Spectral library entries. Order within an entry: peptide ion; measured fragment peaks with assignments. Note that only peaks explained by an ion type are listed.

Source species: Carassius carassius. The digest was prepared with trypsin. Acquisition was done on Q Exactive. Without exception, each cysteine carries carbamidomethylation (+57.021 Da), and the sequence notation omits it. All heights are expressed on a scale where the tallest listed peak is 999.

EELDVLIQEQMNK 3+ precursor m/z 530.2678
241.082 [193] = b2-H2O;
259.092 [158] = b2;
261.155 [199] = y2;
328.188 [215] = int. LDV;
392.196 [198] = y3;
469.192 [789] = b4-H2O;
520.264 [232] = y4;
586.274 [339] = b5;
649.301 [999] = y5;
681.337 [245] = b6-H2O;
760.329 [504] = y6-NH3;
777.345 [593] = y6
Conf.: confident

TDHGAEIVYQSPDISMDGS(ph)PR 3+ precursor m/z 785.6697
175.118 [35] = y1;
185.093 [22] = int. SP;
213.087 [164] = int. PD;
216.098 [39] = int. QS;
272.172 [450] = y2;
282.108 [38] = int. SPD-H2O;
292.128 [177] = int. YQ;
300.118 [44] = int. SPD;
336.129 [33] = b3-H2O;
398.213 [202] = y4-H3PO4;
482.197 [74] = b5;
496.191 [60] = y4;
513.238 [48] = y5-H3PO4;
528.746 [59] = y10-H3PO4 2+;
601.286 [46] = b11 2+;
611.237 [258] = b6;
644.283 [55] = y6-H3PO4;
696.330 [45] = a7;
724.321 [595] = b7;
731.315 [341] = y7-H3PO4;
742.256 [75] = y6;
795.396 [57] = a8;
805.380 [78] = b8-H2O;
823.395 [999] = b8;
829.294 [429] = y7;
844.406 [48] = y8-H3PO4;
942.379 [155] = y8;
959.427 [85] = y9-H3PO4;
986.455 [339] = b9;
1056.484 [421] = y10-H3PO4;
1114.504 [155] = b10;
1143.511 [183] = y11-H3PO4;
1154.453 [610] = y10;
1201.549 [256] = b11;
1241.486 [258] = y11
Conf.: confident

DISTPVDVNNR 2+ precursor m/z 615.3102
175.119 [16] = y1;
201.123 [303] = a2;
229.118 [95] = b2;
298.140 [65] = b3-H2O;
312.154 [23] = int. PVD;
399.188 [26] = b4-H2O;
403.203 [24] = y3;
457.732 [20] = y8 2+;
502.271 [92] = y4;
617.299 [131] = y5;
813.420 [999] = y7;
914.461 [88] = y8;
1001.500 [255] = y9
Conf.: confident